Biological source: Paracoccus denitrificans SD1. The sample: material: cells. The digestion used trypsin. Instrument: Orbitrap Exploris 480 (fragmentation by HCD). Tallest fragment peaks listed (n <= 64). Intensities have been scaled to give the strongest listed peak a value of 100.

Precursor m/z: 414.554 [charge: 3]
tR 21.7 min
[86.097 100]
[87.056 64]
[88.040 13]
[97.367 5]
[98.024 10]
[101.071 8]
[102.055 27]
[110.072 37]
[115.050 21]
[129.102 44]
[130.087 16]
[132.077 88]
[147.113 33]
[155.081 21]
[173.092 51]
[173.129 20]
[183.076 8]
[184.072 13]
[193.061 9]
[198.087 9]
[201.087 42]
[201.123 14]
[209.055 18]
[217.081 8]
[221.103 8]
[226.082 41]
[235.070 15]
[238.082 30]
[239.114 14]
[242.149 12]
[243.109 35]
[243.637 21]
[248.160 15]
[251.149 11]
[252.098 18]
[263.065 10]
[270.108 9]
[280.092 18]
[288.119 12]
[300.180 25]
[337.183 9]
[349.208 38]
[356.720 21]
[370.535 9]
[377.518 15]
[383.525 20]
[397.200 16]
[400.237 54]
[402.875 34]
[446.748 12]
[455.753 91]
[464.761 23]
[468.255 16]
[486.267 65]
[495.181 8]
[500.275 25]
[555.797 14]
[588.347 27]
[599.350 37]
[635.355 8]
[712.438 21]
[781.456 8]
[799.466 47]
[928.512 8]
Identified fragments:
86.097: Imm-L/I
87.056: a1
101.071: Imm-Q
102.055: Imm-E
110.072: Imm-H
129.102: y1-H2O
130.087: y1-NH3
147.113: y1
173.092: int. AE-CO
173.129: int. SL-CO
183.076: int. AE-H2O
201.087: int. AE
201.123: int. SL
217.081: int. ES
221.103: int. HT-H2O
226.082: b2-NH3
239.114: int. HT
243.109: b2
243.637: y4^2
248.160: y2
251.149: int. IH
270.108: int. AES-H2O
288.119: int. AES
300.180: y5^2
349.208: y3
356.720: y6^2
400.237: y7^2
455.753: y8-H2O^2
464.761: y8^2
468.255: y4-H2O
486.267: y4
500.275: y9^2
555.797: y10-NH3^2
599.350: y5
712.438: y6
781.456: y7-H2O
799.466: y7
928.512: y8
First choice: NQAESLIHTTK (confidence 0.99)
Modifications: none
Calculated mass: 1240.6412 Da
Backbone bonds with an ion: 9 of 10
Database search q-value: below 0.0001
Source protein: Chaperone protein DnaK (dnaK, A1B4E9)